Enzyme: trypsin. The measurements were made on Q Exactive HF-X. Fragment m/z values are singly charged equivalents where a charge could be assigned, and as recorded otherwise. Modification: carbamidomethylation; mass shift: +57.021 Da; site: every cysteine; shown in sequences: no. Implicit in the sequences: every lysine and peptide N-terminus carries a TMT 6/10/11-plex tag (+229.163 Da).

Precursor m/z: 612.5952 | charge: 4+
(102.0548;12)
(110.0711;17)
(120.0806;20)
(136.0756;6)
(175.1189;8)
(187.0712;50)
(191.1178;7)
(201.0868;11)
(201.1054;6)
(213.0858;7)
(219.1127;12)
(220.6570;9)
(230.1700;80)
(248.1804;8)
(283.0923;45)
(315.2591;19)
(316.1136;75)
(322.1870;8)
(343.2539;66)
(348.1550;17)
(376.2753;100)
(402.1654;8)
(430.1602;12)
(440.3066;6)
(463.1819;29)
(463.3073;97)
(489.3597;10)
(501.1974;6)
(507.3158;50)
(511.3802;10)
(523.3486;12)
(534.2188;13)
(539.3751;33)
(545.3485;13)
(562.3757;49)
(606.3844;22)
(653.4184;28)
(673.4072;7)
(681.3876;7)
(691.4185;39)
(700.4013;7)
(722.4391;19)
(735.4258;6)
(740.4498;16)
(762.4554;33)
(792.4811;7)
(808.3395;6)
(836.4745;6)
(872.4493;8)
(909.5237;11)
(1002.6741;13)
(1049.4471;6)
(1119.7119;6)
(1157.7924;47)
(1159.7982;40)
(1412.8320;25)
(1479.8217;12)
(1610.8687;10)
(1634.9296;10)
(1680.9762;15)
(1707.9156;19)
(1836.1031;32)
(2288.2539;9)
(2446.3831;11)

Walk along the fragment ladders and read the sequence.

With m/z 612.5952 and charge 4+, the precursor has a neutral mass of 2446.352 Da.

Here is the y series, read from the C-terminus and starting from water plus a proton (19.018):
y1 376.2753: +357.2575 = K(+229.16)
y2 507.3158: +131.0405 = M
y3 606.3844: +99.0686 = V
y4 735.4258: +129.0414 = E
y5 836.4745: +101.0487 = T
y? 1479.8217: +643.3472 = a stretch of undetermined residues
y? 1610.8687: +131.0470 = M
y? 1707.9156: +97.0469 = P
Delta mass, final y ion to intact peptide (MH+): 739.44 = a stretch of undetermined residues

From a start of one proton (1.007), the b ions read from the N-terminal end:
b1 343.2539: +342.2466 = L/I with the terminal +229.16
b2 440.3066: +97.0527 = P
b3 539.3751: +99.0685 = V
b4 653.4184: +114.0433 = N
b5 740.4498: +87.0314 = S

The steps fix LPVNSPM<gap 643.3472>TEVMK, where a mass stands for residues that they leave open. Read L as L or I.

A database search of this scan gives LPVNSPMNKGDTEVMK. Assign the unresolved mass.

643.3472 Da is NK(+229.16)GD, whose residues add up to 643.349.
Calculated mass 2446.353 Da; observed 2446.352 Da.

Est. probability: 0.99
Identified fragments: 102.05 imm. E, 230.17 intact tag, 315.26 a1, 343.25 b1, 376.28 y1, 440.31 b2, 507.32 y2, 511.38 a3, 539.38 b3, 606.38 y3, 653.42 b4, 700.40 int PMNK, 722.44 b5-H2O, 735.43 y4, 740.45 b5, 836.47 y5, 872.45 int PMNKGD, 1479.82 y9, 1610.87 y10, 1707.92 y11